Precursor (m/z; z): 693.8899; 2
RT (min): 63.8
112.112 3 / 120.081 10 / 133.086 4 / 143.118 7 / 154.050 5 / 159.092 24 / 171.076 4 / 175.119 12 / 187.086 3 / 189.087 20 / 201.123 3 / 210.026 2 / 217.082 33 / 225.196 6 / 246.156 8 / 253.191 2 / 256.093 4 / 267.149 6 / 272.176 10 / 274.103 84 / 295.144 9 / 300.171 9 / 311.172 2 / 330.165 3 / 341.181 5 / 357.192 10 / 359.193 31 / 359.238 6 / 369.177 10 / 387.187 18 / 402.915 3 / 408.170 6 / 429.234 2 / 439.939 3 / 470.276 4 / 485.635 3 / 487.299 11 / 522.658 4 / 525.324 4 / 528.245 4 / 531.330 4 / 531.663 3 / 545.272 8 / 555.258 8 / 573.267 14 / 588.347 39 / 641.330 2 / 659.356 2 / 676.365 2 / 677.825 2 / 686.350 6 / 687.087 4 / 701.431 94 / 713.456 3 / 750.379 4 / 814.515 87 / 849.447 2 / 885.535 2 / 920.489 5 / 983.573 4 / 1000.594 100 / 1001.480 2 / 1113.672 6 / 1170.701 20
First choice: SEGLWILTQLAR, 99%
Mods: none; Chemical formula: C63H103N17O18; Matched intensity: 83%; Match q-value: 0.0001; Protein: Nitrate import ATP-binding protein NrtC (nrtC, P73450)
Assignments:
159.092 → imm(W)
175.119 → y1
189.087 → a2
217.082 → b2
246.156 → y2
256.093 → b3-H2O
272.176 → internal LW-CO
274.103 → b3
300.171 → internal LW
357.192 → internal GLW
359.193 → a4
359.238 → y3
369.177 → b4-H2O
387.187 → b4
470.276 → y4-NH3
487.299 → y4
545.272 → a5
555.258 → b5-H2O
573.267 → b5
588.347 → y5
686.350 → b6
701.431 → y6
814.515 → y7
983.573 → y8-NH3
1000.594 → y8
1113.672 → y9
1170.701 → y10

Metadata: Species: Synechocystis sp. PCC 6803 substr. GT-I. Sample details: strain: PCC 6803 substrain GT-I; material: cells; medium: BG-11; setting: turbidostat photobioreactor, artificial day-night light regime, 7% CO2. Proteolytic enzyme: trypsin. Fragmentation was carried out by HCD, with Q Exactive HF as the instrument.